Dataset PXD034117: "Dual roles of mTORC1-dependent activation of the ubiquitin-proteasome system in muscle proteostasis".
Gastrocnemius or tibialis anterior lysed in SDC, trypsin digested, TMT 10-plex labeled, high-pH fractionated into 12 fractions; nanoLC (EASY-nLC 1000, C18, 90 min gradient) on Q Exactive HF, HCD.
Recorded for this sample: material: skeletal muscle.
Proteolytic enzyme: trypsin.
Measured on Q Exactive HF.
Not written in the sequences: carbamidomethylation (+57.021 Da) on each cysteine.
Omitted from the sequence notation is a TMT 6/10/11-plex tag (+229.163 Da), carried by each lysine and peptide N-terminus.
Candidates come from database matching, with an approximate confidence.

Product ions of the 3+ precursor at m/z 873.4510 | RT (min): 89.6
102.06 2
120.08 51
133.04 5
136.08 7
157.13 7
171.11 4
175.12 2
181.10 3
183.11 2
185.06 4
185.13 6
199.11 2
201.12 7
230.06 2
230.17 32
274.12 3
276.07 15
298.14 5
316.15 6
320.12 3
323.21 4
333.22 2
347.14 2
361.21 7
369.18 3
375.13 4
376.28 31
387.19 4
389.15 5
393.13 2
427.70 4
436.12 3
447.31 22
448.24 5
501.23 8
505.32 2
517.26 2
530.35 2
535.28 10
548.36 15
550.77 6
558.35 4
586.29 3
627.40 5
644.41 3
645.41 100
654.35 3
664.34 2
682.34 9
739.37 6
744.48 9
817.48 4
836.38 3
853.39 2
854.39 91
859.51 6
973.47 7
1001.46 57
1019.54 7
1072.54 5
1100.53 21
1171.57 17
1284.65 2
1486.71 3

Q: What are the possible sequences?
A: {"MSSFGDFVALSDICDVPTAK": "99%"}

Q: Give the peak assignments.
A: 120.08 -> immonium F, 133.04 -> immonium C(cam), 157.13 -> internal AL-CO, 171.11 -> internal VA, 181.10 -> internal PT-H2O, 183.11 -> internal LS-H2O, 185.13 -> internal AL, 199.11 -> internal PT, 201.12 -> internal LS, 230.17 -> cleaved tag, 274.12 -> internal IC, 276.07 -> internal CD, 298.14 -> internal LSD-H2O, 316.15 -> internal LSD, 320.12 -> internal FGD, 323.21 -> y4++, 333.22 -> a1, 361.21 -> b1, 375.13 -> internal CDV, 376.28 -> y1, 387.19 -> internal ALSD, 389.15 -> internal DIC, 447.31 -> y2, 448.24 -> b2, 517.26 -> b3-H2O, 530.35 -> y3-H2O, 535.28 -> b3, 548.36 -> y3, 627.40 -> y4-H2O, 645.41 -> y4, 654.35 -> a4, 664.34 -> b4-H2O, 682.34 -> b4, 739.37 -> b5, 744.48 -> y5, 836.38 -> b6-H2O, 854.39 -> b6, 859.51 -> y6, 973.47 -> a7, 1001.46 -> b7, 1019.54 -> y7, 1072.54 -> a8, 1100.53 -> b8, 1171.57 -> b9, 1284.65 -> b10, 1486.71 -> b12

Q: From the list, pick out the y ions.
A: y1, y2, y3, y4, y5, y6 and y7.

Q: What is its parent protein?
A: Bifunctional purine biosynthesis protein ATIC (Atic, Q9CWJ9), residues 312 to 331.

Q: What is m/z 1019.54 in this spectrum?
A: The signal at m/z 1019.54 is annotated y7: the last 7 residues (CDVPTAK), charge 1+.

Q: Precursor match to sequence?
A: The calculated value is m/z 873.4464, and the resulting error is +5.3 ppm.